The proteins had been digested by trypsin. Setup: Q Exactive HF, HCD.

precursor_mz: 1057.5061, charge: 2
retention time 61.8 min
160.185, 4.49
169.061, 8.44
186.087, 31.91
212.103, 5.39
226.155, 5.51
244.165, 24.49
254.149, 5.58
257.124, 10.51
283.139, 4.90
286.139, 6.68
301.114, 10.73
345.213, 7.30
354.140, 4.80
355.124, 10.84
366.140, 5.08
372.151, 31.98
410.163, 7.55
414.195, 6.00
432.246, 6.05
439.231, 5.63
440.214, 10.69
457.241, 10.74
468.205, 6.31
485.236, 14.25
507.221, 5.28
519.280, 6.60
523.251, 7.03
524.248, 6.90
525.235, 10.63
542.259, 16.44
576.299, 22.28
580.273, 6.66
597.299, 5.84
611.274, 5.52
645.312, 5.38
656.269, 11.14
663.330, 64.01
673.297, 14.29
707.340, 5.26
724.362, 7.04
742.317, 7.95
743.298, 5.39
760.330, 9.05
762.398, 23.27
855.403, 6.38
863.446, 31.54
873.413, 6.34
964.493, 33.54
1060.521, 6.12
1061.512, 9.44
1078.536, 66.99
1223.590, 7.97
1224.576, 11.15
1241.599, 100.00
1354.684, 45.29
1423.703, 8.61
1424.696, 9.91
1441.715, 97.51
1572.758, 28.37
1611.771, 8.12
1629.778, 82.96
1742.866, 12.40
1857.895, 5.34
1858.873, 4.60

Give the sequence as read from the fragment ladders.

With a charge of 2+, the precursor at m/z 1057.5061 amounts to 2112.998 Da as a neutral molecule.

y series | from C-terminus | start H2O + H+ (19.018):
y2 244.165: +225.147 = a gap that may be K + P (this step gives no order)
y3 345.213: +101.048 = T
y4 432.246: +87.033 = S
y5 519.280: +87.034 = S
y6 576.299: +57.019 = G
y7 663.330: +87.031 = S
y8 762.398: +99.068 = V
y9 863.446: +101.048 = T
y10 964.493: +101.047 = T
y11 1078.536: +114.043 = N
y12 1241.599: +163.063 = Y
y13 1354.684: +113.085 = L/I
y14 1441.715: +87.031 = S
y15 1572.758: +131.043 = M
y16 1629.778: +57.020 = G
y17 1742.866: +113.088 = L/I
y18 1857.895: +115.029 = D
MH+ - last y ion: 256.11 = a gap consistent with Q + Q

The b ions, taken from the N-terminus, build up from a proton (1.007):
b2 186.087: +185.080 = a gap that may be A + N, or G + Q (this step gives no order)
b3 257.124: +71.037 = A
b4 372.151: +115.027 = D
b5 485.236: +113.085 = L/I
b6 542.259: +57.023 = G
b7 673.297: +131.038 = M
b8 760.330: +87.033 = S
b9 873.413: +113.083 = L/I

Together the steps give <gap 185.080>ADLGMSLYNTTVSGSST<gap 225.147>, with each open stretch written as its mass. Each L may be isoleucine.

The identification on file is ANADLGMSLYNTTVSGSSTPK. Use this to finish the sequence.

185.080: AN, 185.080 by calculation
225.147: PK, 225.148 by calculation
The whole peptide comes to 2113.000 Da, against 2112.998 measured.

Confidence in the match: 0.99
Annotated peaks: 1241.599 y12, 1441.715 y14, 1629.778 y16, 1078.536 y11, 663.330 y7, 1354.684 y13, 964.493 y10, 372.151 b4, 186.087 b2, 863.446 y9, 1572.758 y15, 244.165 y2, 762.398 y8, 576.299 y6, 542.259 b6, 673.297 b7, 485.236 b5, 1742.866 y17, 1224.576 y12-NH3, 656.269 b7-NH3, 355.124 b4-NH3, 457.241 a5, 301.114 int. NAD, 525.235 b6-NH3, 257.124 b3, 1424.696 y14-NH3, 1061.512 y11-NH3, 760.330 b8, 1423.703 y14-H2O, 169.061 b2-NH3, 1611.771 y16-H2O, 1223.590 y12-H2O, 742.317 b8-H2O, 345.213 y3, 524.248 b6-H2O, 286.139 int. DLG, 519.280 y5, 855.403 b9-H2O, 873.413 b9, 468.205 b5-NH3, 1060.521 y11-H2O, 432.246 y4, 414.195 int. NADL, 226.155 y2-H2O, 743.298 b8-NH3, 1857.895 y18, 354.140 b4-H2O